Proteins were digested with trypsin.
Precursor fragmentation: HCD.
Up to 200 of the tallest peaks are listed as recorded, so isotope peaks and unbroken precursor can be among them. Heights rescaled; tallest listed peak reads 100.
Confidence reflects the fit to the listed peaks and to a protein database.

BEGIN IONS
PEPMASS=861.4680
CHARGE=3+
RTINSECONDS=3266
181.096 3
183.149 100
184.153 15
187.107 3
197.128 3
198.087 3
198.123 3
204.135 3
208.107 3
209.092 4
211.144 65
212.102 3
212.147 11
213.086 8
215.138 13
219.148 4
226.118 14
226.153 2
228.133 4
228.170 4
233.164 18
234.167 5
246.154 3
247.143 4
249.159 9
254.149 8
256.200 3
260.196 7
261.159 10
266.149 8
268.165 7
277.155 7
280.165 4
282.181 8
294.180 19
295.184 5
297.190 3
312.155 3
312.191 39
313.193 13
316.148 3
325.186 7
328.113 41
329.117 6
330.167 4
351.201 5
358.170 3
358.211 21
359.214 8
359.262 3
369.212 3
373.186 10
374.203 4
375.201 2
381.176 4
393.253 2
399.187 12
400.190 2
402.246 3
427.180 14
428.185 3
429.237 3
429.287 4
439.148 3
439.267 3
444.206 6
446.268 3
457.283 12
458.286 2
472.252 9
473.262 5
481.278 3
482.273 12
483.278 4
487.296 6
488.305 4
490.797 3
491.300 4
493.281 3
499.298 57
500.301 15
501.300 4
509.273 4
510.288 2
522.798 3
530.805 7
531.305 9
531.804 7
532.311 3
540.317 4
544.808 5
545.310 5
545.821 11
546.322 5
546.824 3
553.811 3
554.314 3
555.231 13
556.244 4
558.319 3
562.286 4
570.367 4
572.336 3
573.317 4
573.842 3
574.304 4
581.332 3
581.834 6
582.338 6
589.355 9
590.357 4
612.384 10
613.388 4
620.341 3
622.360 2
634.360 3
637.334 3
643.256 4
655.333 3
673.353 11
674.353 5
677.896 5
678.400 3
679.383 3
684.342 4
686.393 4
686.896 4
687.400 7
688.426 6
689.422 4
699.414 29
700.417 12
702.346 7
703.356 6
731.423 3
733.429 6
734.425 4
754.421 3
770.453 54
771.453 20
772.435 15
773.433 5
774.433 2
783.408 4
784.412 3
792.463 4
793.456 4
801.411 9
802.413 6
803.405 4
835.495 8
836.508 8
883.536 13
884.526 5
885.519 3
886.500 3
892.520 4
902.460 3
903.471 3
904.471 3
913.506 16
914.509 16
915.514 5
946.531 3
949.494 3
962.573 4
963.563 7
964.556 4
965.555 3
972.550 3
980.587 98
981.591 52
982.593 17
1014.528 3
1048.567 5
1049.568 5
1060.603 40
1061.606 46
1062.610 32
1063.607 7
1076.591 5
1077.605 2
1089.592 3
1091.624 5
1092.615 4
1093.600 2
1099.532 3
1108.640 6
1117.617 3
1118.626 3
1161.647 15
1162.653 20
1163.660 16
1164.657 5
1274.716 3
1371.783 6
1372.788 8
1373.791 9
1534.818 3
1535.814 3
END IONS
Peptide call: IYPIFVTDVPDDVQPIASLPGVAR
Confidence: near certain
Alternative assignments: -
Monoisotopic mass: 2581.3792 Da; Explained intensity: 38%; Bond coverage: 16 of 23; Specificity: one end was not made by the enzyme; Order taken from the database: I1-Y2, T7-D8, P10-V13, G21-V22, A23-R24
Peak annotations: 228.133 int. GVA, 246.154 y2, 249.159 a2, 254.149 int. PGV, 268.165 int. LPG, 277.155 b2, 282.181 int. PIA, 312.155 int. DVP, 316.148 int. VTD, 325.186 int. VQP, 328.113 int. PDD, 329.117 int. PDD isotope, 358.211 int. PIF, 359.214 int. PIF isotope, 369.212 int. PIAS, 374.203 b3, 402.246 y4, 427.180 int. DVPD, 428.185 int. DVPD isotope, 457.283 int. PIFV, 458.286 int. PIFV isotope, 482.273 y5-NH3, 483.278 y5-NH3 isotope, 487.296 b4, 490.797 y10++, 491.300 y10++ isotope, 499.298 y5, 500.301 y5 isotope, 501.300 y5 2nd isotope, 545.821 y11-H2O++, 546.322 y11-H2O++ isotope, 546.824 y11-H2O++ 2nd isotope, 612.384 y6, 613.388 y6 isotope, 634.360 b5, 673.353 int. PIFVTD, 674.353 int. PIFVTD isotope, 699.414 y7, 700.417 y7 isotope, 733.429 b6, 770.453 y8, 771.453 y8 isotope, 883.536 y9, 949.494 b8, 962.573 y10-H2O, 963.563 y10-NH3, 980.587 y10, 981.591 y10 isotope, 982.593 y10 2nd isotope, 1048.567 b9, 1049.568 b9 isotope, 1091.624 y11-NH3, 1108.640 y11, 1534.818 y15, 1535.814 y15 isotope